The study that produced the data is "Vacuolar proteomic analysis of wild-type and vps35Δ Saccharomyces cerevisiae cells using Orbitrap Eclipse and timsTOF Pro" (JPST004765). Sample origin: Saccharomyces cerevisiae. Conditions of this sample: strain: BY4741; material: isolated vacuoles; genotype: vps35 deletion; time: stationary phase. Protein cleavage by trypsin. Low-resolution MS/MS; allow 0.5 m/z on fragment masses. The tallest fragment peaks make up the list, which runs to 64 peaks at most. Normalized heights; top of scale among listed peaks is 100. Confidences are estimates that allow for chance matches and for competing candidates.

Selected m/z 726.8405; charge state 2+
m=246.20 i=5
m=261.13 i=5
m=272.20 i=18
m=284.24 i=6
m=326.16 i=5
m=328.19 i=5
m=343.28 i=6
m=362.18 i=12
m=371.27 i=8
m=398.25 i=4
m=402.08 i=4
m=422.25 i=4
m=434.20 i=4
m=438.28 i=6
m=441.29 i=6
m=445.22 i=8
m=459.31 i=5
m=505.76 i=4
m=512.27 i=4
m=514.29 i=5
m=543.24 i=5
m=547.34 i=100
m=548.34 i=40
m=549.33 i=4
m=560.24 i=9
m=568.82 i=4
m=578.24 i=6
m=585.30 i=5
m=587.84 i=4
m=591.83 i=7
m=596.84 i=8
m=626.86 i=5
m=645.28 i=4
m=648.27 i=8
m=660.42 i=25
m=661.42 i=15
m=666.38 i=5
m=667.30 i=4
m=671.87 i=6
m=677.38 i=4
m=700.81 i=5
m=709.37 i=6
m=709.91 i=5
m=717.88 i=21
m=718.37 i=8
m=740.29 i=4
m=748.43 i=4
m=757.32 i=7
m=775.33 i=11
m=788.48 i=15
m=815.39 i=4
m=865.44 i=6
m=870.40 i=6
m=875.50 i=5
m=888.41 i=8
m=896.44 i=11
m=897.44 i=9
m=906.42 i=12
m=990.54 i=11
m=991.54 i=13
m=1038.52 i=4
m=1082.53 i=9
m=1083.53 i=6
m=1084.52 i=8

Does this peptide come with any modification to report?
No, there is none to report.

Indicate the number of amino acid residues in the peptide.
A total of 13 residues.

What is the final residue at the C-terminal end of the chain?
Residue: arginine (R).

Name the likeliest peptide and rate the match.
EMTTDSQLPGFAR, 0.99

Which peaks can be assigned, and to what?
547.34 y5, 548.34 y5 M+1, 660.42 y6, 717.88 precursor-H2O++, 788.48 y7, 906.42 b8, 362.18 b3, 775.33 b7-H2O, 990.54 y9, 560.24 b5-H2O, 445.22 b4-H2O, 888.41 b8-H2O, 596.84 y11++, 438.28 y8++, 578.24 b5, 875.50 y8, 246.20 y2, 261.13 b2

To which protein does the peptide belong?
Probable ERAD-associated E3 ubiquitin-protein ligase ASI1 (ASI3, P53983), residues 387 to 399.

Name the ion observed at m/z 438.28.
The m/z 438.28 peak is y8++, meaning the last 8 residues (SQLPGFAR), charge 2+.

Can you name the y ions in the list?
y2, y5, y6, y7, y8, y9 and y11.

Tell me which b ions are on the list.
b2, b3, b5 and b8.